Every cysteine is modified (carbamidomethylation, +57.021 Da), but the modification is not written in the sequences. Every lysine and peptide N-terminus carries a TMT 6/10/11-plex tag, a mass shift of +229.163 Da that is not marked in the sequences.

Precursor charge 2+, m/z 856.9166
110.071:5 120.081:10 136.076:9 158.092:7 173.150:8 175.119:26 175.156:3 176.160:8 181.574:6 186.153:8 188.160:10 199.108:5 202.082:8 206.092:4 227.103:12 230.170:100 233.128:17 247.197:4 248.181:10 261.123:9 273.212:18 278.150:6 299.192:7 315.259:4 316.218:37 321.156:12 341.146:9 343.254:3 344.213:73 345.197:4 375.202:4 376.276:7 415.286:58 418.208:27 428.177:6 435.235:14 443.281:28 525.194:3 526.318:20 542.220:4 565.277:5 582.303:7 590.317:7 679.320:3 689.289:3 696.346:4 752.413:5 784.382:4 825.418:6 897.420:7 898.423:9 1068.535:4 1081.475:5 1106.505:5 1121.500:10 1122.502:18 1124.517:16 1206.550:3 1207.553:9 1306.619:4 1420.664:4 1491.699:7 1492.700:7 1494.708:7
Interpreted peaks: whole tag = 230.170 | b1+ = 344.213 | a2+ = 415.286 | a1+ = 316.218 | b2+ = 443.281 | y3-NH3+ = 418.208 | y1+ = 175.119 | b3-CH4SO+ = 526.318 | int. PY-CO = 233.128 | y3+ = 435.235 | y2-NH3+ = 321.156 | int. PE = 227.103 | immonium F = 120.081 | int. PEN = 341.146 | immonium Y = 136.076 | int. PY = 261.123 | int. NS = 202.082 | y7+ = 897.420 | y1-NH3+ = 158.092 | b3+ = 590.317 | y4+ = 582.303 | int. PENS = 428.177 | b5-CH4SO+ = 752.413 | y4-NH3+ = 565.277 | int. PE-CO = 199.108 | int. PENSN = 542.220 | y5+ = 696.346 | int. PENSNF = 689.289 | y5-NH3+ = 679.320 | y10-CH4SO+ = 1206.550
Shortlist:
1) NVM(ox)PENSNFPYR 99%
Molecular formula: C72[13C]4H114N19[15N]O23S | Monoisotopic mass: 1711.8191 Da | Precursor mass error: -0.3 ppm | Bonds covered: 8 of 11 | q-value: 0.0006 | From protein: Adenylate kinase isoenzyme 5 (Ak5, Q920P5) | Species: Mus musculus | Precursor neutral mass: 1711.819 Da | Stretches of unproven order: P4-E5, N6-S7, P10-Y11

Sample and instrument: Organism(s): Mus musculus. Sample conditions: strain: C57BL/6J background; material: hippocampus; time: postnatal day 20; extract: total proteome (phospho-enrichment flow-through), high-pH reversed-phase fraction; tmt mix: 5 control and 5 Ndr1/2 double knockout hippocampi; fraction: high-pH fraction 4. Protease: trypsin. These are HCD spectra acquired on Orbitrap Eclipse.